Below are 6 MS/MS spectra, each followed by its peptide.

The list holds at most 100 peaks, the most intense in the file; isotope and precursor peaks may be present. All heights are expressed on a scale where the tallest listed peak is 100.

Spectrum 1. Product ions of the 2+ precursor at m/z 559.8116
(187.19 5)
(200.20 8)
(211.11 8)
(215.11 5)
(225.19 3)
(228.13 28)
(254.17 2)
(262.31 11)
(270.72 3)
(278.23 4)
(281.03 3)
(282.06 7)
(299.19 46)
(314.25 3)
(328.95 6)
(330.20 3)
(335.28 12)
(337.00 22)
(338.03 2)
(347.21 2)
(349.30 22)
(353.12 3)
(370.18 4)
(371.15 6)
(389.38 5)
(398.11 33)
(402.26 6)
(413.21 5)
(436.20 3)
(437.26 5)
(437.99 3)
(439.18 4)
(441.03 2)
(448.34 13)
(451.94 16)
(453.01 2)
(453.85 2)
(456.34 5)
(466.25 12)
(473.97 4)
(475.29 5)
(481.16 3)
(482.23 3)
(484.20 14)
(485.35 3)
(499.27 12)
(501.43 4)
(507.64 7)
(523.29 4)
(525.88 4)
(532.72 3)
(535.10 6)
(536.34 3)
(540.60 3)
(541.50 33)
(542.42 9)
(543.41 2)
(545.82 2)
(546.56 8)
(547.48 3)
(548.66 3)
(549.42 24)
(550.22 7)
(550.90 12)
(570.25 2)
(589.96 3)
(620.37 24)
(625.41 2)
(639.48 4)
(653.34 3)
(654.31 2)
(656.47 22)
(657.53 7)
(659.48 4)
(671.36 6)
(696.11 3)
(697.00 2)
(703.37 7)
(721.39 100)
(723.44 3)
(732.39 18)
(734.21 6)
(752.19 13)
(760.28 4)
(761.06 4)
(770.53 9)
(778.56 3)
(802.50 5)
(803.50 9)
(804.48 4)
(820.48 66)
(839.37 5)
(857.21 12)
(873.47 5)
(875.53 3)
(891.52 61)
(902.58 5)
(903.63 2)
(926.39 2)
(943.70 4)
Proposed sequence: NLAVTATVSSR [99%]
Peaks accounted for:
721.39  y7
820.48  y8
891.52  y9
299.19  b3
398.11  b4
228.13  b2
549.42  y5
620.37  y6
349.30  y3
448.34  y4
499.27  b5
550.90  precursor-H2O(2+)
262.31  y2
803.50  y8-NH3
770.53  b8
211.11  b2-NH3
200.20  a2
703.37  y7-H2O
671.36  b7
802.50  y8-H2O
873.47  y9-H2O
804.48  y8-NH3 iso1
653.34  b7-H2O
570.25  b6

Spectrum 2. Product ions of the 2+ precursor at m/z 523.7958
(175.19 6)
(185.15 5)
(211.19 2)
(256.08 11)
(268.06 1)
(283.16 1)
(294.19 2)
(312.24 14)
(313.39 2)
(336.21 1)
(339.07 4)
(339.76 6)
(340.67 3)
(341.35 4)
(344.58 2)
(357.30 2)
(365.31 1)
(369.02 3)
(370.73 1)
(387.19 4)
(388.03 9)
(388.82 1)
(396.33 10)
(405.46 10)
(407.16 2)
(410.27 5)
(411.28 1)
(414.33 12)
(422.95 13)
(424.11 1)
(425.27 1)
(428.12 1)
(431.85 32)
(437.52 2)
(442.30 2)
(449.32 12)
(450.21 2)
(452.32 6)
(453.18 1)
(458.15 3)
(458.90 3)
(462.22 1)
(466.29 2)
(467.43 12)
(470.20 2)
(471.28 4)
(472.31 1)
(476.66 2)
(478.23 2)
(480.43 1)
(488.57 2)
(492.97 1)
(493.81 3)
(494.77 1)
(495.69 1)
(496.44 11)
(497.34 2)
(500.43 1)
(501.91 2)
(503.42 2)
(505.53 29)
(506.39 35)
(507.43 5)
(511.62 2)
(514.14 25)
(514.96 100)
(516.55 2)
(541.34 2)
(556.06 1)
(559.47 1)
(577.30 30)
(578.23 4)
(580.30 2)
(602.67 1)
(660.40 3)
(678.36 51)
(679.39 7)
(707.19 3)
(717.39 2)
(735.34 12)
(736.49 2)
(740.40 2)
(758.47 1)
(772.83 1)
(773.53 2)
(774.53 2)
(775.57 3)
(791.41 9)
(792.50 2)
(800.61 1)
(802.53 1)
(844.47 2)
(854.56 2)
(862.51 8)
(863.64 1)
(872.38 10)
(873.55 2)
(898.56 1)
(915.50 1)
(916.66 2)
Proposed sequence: LAALTAGHHR [99%]
Peaks accounted for:
514.96  precursor-H2O(2+)
678.36  y6
506.39  y4
431.85  y8(2+)
577.30  y5
312.24  y2
422.95  y8-H2O(2+)
467.43  y9(2+)
735.34  b8
449.32  y3
256.08  b3
872.38  b9
396.33  y7(2+)
791.41  y7
862.51  y8
679.39  y6 iso1
175.19  y1
452.32  b5-H2O
339.76  y6(2+)
507.43  y4 iso1
185.15  b2
578.23  y5 iso1
341.35  a4
660.40  y6-H2O
717.39  b8-H2O
773.53  y7-H2O
854.56  b9-H2O
442.30  a5
450.21  y3 iso1
541.34  b6
580.30  b7-H2O
736.49  b8 iso1
792.50  y7 iso1
873.55  b9 iso1
453.18  b5-H2O iso1
863.64  y8 iso1

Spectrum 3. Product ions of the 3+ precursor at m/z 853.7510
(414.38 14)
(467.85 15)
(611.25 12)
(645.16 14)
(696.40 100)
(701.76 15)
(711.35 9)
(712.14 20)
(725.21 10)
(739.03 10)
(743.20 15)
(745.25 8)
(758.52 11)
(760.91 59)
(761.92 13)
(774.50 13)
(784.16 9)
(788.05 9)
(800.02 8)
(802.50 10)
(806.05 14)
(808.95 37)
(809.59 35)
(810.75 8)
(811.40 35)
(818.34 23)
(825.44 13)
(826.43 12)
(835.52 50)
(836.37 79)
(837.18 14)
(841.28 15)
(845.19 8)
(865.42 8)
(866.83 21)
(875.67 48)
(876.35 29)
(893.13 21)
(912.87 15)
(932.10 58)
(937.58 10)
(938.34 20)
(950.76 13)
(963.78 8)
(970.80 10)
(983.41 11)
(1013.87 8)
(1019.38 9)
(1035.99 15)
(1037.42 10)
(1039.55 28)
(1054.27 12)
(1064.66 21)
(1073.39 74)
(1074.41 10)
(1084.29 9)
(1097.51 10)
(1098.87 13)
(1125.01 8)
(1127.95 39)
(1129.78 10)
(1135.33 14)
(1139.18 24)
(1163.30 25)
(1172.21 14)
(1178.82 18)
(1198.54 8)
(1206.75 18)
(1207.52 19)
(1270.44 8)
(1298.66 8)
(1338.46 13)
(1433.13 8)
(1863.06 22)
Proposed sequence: GDAGIVEC(cam)SFVASQVTELPFFASK [90%]
Peaks accounted for:
696.40  y6
836.37  y15(2+)
1073.39  y19(2+)
760.91  b15(2+)
875.67  b17(2+)
1127.95  b21(2+)
811.40  b16(2+)
809.59  y7
1039.55  y9
1064.66  y19-H2O(2+)
938.34  y8
1207.52  b23(2+)
414.38  b5
802.50  b8 or b16-H2O(2+)
711.35  b14(2+)
810.75  y7 iso1

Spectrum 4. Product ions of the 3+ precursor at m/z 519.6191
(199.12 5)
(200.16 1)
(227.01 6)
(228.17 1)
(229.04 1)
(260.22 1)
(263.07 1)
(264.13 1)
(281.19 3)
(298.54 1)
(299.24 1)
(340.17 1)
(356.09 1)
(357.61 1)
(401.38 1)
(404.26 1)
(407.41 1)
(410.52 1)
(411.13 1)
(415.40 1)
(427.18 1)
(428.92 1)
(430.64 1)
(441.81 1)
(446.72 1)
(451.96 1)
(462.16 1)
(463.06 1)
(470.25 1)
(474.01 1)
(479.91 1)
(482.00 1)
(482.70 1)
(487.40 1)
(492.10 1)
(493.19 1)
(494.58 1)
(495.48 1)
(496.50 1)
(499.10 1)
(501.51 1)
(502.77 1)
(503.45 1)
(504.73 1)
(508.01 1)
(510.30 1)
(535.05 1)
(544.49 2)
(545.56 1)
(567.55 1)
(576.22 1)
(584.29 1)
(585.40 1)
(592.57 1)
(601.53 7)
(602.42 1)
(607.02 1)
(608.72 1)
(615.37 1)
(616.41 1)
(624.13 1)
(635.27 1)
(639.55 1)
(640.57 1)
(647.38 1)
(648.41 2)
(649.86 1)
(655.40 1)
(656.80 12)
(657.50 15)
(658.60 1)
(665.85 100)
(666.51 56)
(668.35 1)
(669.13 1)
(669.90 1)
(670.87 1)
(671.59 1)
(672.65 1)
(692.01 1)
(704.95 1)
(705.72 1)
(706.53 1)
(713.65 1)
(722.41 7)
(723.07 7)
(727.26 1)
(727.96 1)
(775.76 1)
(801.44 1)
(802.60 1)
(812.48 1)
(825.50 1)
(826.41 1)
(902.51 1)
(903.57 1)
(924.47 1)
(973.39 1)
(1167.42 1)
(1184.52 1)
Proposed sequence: LIENNATSVAHFLK [90%]
Peaks accounted for:
665.85  y12(2+)
657.50  y12-NH3(2+)
656.80  y12-H2O(2+)
601.53  y11(2+)
722.41  y13(2+)
227.01  b2
199.12  a2

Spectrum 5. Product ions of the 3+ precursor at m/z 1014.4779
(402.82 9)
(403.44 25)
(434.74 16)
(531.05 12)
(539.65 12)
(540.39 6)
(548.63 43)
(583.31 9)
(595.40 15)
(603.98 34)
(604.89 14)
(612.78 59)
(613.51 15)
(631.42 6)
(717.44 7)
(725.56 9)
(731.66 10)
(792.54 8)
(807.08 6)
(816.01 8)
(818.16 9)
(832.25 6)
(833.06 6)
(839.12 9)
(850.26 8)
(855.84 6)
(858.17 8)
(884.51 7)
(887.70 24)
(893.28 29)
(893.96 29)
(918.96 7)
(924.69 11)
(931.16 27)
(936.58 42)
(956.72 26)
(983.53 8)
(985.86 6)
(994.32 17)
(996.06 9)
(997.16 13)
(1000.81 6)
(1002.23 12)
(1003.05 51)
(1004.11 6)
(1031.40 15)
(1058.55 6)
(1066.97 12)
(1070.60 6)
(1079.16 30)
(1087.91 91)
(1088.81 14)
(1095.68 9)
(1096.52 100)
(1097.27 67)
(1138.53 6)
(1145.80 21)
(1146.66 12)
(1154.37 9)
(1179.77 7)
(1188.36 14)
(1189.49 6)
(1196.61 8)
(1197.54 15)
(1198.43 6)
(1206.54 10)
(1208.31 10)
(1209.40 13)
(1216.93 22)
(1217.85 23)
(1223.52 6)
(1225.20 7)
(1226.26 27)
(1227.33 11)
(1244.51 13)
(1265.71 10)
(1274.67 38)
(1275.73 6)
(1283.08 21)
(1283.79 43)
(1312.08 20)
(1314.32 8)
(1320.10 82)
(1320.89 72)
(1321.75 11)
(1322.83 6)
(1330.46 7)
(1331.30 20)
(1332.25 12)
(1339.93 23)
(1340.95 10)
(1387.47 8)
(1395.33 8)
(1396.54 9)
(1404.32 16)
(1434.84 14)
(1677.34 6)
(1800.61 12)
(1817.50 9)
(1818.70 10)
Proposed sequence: AYELNGSDLGGYSLYVDEARPRPDNNR [90%]
Peaks accounted for:
1096.52  y19(2+)
1087.91  b20(2+)
1320.10  b24(2+)
612.78  y10(2+)
548.63  y9(2+)
936.58  y25(3+)
1226.26  y22(2+)
956.72  b26(3+)
403.44  y3
1339.93  y24(2+)
1283.08  y23(2+)
434.74  y7(2+)
1404.32  y25(2+)
1197.54  y21(2+)
1206.54  y10-H2O
731.66  y19(3+)
1095.68  y9
1154.37  y20(2+)
858.17  y14(2+)
1395.33  y25-H2O(2+)
717.44  b7-H2O
1223.52  b12-NH3
631.42  b6-NH3
832.25  b8-H2O
855.84  y23(3+)

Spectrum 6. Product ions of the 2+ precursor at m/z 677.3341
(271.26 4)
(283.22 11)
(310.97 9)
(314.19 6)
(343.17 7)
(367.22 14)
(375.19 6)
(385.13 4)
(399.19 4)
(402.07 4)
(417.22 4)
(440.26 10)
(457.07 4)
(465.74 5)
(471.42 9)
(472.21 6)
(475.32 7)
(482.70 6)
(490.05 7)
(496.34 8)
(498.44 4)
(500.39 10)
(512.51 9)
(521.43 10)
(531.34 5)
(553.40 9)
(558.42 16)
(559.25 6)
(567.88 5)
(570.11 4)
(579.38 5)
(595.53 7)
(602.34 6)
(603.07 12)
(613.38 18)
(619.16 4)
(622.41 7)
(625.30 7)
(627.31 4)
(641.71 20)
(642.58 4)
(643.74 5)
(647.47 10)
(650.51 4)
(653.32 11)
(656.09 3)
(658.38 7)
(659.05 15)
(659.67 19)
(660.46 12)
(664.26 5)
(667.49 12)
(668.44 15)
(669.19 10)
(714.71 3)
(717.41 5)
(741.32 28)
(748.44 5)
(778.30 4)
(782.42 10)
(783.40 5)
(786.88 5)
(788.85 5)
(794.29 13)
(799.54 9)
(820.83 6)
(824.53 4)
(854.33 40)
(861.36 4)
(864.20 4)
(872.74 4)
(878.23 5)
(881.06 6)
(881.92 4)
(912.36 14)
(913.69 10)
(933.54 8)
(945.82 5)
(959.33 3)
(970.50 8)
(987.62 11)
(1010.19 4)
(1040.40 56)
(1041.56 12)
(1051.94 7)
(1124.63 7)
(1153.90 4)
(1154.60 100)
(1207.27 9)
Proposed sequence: AKNWLNMEYGK [99%]
Peaks accounted for:
1154.60  y9
1040.40  y8
854.33  y7
741.32  y6
613.38  b5
668.44  precursor-H2O(2+)
367.22  y3
1041.56  y8 iso1
987.62  b8
500.39  b4
970.50  b8-NH3
496.34  y4
627.31  y5

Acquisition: Species sampled: Oryza sativa. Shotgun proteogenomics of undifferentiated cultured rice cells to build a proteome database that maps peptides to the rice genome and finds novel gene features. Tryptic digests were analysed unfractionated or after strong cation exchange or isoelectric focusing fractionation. The digestion used trypsin. Instrument used: LTQ Orbitrap. MS2 resolution: low (0.5 m/z tolerance).